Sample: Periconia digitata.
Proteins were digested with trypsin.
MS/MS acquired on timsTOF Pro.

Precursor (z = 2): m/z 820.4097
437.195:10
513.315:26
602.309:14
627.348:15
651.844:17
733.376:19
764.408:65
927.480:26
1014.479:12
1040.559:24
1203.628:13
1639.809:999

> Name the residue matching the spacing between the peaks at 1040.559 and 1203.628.
The residue mass of tyrosine (Y) is 163.063, which matches the gap of 163.069.

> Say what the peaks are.
y4: 513.315
y5 +N: 627.348
y6 +H: 764.408
y7 +Y: 927.480
y8 +L: 1040.559
y9 +Y: 1203.628
y9^2: 602.309
y10^2 +V: 651.844
y11^2 +Y: 733.376
b4: 437.195
p: 1639.809

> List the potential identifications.
SSYVYLYHNPIQR - confident

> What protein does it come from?
RNA recognition motif-containing protein (PDIGIT_LOCUS9958, A0A9W4UKT3), residues 36 to 48.

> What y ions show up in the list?
y4, y5, y6, y7, y8, y9, y10 and y11.

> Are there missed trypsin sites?
Zero.

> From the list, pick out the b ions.
b4.